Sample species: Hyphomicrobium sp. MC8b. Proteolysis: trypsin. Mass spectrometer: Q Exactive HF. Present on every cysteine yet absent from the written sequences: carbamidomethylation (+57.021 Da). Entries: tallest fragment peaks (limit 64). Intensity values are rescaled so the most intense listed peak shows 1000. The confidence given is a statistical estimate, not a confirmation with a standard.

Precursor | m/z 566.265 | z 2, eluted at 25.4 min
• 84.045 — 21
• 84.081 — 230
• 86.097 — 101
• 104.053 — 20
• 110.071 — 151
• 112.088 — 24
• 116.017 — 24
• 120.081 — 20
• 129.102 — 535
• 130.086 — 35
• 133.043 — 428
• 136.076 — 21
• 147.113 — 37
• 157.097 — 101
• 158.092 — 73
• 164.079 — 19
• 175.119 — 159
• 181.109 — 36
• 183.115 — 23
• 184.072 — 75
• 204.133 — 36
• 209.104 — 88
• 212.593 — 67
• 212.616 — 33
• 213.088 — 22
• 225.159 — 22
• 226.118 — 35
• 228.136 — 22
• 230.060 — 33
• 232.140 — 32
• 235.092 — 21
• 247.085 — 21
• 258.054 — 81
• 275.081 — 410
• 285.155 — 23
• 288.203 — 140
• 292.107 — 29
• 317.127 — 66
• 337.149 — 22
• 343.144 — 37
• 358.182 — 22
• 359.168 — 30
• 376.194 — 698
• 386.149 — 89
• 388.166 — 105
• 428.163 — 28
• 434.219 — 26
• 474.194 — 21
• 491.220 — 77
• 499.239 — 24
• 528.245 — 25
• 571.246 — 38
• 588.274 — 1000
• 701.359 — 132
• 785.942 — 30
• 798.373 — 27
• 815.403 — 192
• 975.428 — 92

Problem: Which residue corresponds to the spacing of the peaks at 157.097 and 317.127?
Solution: The spacing comes out at 160.030. That corresponds to cysteine (C) with carbamidomethylation, residue mass 160.031.

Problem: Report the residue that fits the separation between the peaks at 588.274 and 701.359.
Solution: Subtraction gives 113.085, which matches the residue mass of leucine or isoleucine (L/I) (113.084).

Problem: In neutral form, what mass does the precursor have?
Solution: From (m/z − 1.00728) × 2 we get 1130.515 Da.

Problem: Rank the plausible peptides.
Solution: GVCNLPN(deam)GSGR (confidence 0.99)

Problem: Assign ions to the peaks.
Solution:
  175.119 y1
  232.140 y2
  376.194 y4
  491.220 y5
  588.274 y6
  701.359 y7
  815.403 y8
  975.428 y9
  157.097 b2
  317.127 b3
  158.092 y1-NH3
  358.182 y4-H2O
  359.168 y4-NH3
  474.194 y5-NH3
  571.246 y6-NH3
  798.373 y8-NH3
  129.102 a2
  213.088 int(PN(deam))
  228.136 int(NL)
  247.085 int(CN-CO)
  275.081 int(CN)
  388.166 int(CNL)
  86.097 immonium L/I
  112.088 immonium R-NH3
  133.043 immonium C(cam)

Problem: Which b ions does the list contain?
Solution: b2 and b3.

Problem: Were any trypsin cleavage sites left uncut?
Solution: It has none.

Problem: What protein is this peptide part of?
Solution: Large ribosomal subunit protein uL1 (rplA, A0A1I7ND19, Hyphomicrobium facile), residues 75 to 85 (other genes whose proteins hold it: 1).

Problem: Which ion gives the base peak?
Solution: You are looking at y6 at m/z 588.274, which corresponds to the last 6 residues (PNGSGR), charge 1+.